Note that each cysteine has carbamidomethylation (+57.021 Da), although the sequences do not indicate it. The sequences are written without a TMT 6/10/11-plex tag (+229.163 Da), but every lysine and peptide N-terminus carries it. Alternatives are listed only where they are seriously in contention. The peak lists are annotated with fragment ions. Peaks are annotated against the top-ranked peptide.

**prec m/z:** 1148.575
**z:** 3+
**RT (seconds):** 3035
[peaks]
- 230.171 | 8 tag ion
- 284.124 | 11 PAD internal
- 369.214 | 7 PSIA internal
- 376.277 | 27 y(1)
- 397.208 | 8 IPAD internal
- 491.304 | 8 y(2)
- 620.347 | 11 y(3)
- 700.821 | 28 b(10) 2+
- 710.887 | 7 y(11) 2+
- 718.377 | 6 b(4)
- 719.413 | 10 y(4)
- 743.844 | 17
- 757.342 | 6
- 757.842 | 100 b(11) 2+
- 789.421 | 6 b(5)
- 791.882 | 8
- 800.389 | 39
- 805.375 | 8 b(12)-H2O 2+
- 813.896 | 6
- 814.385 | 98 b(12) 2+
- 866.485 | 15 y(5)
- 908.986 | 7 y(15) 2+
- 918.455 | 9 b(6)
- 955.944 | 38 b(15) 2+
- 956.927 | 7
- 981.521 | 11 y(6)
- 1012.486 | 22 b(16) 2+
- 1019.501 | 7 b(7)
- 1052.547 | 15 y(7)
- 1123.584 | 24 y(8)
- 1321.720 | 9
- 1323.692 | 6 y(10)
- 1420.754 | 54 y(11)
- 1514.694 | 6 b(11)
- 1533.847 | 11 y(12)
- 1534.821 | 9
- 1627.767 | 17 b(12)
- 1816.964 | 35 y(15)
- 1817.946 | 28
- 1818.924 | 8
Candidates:
* SQCLAETEHDNIPADLPSIAADFVEDK 75%

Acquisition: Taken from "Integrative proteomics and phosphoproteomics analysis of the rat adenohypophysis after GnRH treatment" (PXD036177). Material from Rattus norvegicus was analysed. Recorded for this sample: material: adenohypophysis; multiplexed conditions: negative control and GnRH (gonadorelin) treated. The proteins had been digested by trypsin. Mass spectrometer Q Exactive HF, fragmentation HCD.